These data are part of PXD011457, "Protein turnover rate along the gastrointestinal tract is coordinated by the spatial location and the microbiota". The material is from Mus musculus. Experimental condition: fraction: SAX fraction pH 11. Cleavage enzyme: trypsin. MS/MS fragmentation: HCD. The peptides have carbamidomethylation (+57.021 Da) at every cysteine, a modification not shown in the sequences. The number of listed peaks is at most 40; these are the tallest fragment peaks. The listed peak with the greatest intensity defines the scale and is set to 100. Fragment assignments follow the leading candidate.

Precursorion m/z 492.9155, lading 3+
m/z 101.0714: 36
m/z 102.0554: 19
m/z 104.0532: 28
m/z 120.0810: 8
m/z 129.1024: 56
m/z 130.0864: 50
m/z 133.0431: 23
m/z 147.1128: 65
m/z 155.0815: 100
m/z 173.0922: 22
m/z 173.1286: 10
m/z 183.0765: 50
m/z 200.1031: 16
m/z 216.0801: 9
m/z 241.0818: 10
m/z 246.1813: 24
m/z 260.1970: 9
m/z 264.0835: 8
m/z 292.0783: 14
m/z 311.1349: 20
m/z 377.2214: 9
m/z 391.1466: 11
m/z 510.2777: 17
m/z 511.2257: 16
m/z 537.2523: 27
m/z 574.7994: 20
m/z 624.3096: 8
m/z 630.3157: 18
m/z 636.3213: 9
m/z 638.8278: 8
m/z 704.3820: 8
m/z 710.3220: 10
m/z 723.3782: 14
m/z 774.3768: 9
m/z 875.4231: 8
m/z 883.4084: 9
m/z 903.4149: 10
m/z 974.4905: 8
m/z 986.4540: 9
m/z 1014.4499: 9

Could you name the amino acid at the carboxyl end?
Residue: lysine (K).

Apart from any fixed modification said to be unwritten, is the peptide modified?
No, none.

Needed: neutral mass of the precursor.
With 1.00728 as the proton mass, (m/z − 1.00728) × 3 = 1475.725 Da.

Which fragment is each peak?
147.11: y1 +K
246.18: y2 +V
377.22: y3 +M
537.25: y4 +C
636.32: y5 +V
510.28: y8++ +NRL
574.80: y9++ +E
638.83: y10++ +Q
129.10: y1-H2O
130.09: y1-NH3
630.32: y10-NH3++
183.08: b2-H2O
311.13: b3-H2O
710.32: b6-H2O
102.06: a1
173.09: a2
200.10: AQ internal
264.08: CM-CO internal
292.08: CM internal
391.15: VCM internal
101.07: Imm-Q
104.05: Imm-M
133.04: Imm-C(cam)

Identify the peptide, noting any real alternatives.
{"EAQENRLVCMVK": 0.99}

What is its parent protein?
Kinesin family member 13B (Kif13b, A0A286YCV9), residues 862 to 873.

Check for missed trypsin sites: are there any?
missed=1; after R6.

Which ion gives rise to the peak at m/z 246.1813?
It is y2 at m/z 246.1813: the last 2 residues (VK), charge 1+.